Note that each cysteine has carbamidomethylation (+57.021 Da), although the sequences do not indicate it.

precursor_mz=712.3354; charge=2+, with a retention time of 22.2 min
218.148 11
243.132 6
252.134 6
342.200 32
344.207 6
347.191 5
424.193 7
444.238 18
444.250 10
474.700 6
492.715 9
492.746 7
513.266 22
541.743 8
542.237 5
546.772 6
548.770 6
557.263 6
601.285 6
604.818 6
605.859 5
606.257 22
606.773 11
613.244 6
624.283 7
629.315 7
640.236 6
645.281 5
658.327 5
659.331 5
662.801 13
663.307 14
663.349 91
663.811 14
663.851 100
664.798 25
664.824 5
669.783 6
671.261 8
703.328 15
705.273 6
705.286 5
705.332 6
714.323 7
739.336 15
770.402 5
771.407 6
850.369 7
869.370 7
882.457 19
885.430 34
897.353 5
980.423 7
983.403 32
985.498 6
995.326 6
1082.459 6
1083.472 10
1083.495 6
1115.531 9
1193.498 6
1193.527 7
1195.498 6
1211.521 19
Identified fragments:
* 663.851 = p-98^2+i
* 663.349 = p-98^2
* 885.430 = y8-98
* 342.200 = b3
* 983.403 = y8
* 606.257 = y10^2
* 513.266 = y5-98
* 882.457 = b8-98
* 1211.521 = y10
* 739.336 = y6
* 703.328 = p-18^2
* 663.811 = y11^2+2i
* 663.307 = y11^2+i
* 662.801 = y11^2
* 218.148 = y2
* 444.250 = y4
* 541.743 = y9^2
* 492.746 = y9-98^2
* 980.423 = b8
* 850.369 = y7-18
* 557.263 = y10-98^2
* 1082.459 = y9
* 1193.498 = y10-18
* 243.132 = int. LE
* 770.402 = y7-98
* 347.191 = y3
Best hit: VLEVDEKS[Phospho]PEAK
Chance of being right: 99%
Modified residues: phosphorylation on S8 | Molecular formula: C58H99N14O25P | Theoretical neutral mass: 1422.6643 Da | Precursor error: -5.7 ppm | Matched intensity: 66% | Cleavages seen: 8 of 11 | Protein: Phosphoinositide-interacting protein (PIRT, P0C851) | Location: 9-20 | Residues the ladder does not order: D5-E6, K7-S8, A11-K12

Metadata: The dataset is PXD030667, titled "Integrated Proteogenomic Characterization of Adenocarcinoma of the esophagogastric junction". The material is from Homo sapiens. Proteins were digested with trypsin. Acquisition instrument: autoflex.